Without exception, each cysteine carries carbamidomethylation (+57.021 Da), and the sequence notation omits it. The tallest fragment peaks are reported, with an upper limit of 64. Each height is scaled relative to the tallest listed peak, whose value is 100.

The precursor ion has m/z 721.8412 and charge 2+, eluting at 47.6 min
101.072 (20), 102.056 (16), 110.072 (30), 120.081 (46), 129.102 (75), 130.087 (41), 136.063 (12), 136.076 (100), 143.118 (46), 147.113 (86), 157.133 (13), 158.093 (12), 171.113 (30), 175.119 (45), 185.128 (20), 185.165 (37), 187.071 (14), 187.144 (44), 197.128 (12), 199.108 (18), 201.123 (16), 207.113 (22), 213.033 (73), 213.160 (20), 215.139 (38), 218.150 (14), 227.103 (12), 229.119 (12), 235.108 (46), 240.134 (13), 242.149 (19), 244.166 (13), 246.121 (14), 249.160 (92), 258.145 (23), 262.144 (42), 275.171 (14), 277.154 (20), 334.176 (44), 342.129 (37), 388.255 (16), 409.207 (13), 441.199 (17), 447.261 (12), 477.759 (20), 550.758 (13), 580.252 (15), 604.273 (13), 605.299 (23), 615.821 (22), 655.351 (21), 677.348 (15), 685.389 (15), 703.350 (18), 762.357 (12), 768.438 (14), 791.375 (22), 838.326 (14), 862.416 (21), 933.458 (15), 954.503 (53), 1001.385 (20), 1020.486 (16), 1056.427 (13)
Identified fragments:
- 175.119: y(1) +R
- 605.299: y(6)
- 791.375: y(7) +W
- 862.416: y(8) +A
- 933.458: y(9) +A
- 1020.486: y(10) +S
- 235.108: b(2) +YA
- 158.093: y(1)-NH3
- 207.113: a(2)
- 101.072: imm. Q
- 136.076: imm. Y
Plausible peptides:
#1 YASTSAAWSGTGQR [99%]
PTMs: none | Molecular formula: C61H91N19O22 | Calculated mass: 1441.6586 Da | Mass error: +6.4 ppm | Bonds covered: 7 of 13 | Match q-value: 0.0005 | Species: Caenorhabditis elegans | Order not shown by the fragments: Y1-A2, S3-T4, S9-Q13

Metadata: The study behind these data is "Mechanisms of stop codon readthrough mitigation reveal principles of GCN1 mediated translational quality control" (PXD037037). Species listed for the study: Caenorhabditis elegans and Homo sapiens. Proteins were digested with trypsin. Instrument and fragmentation method: Q Exactive HF, HCD.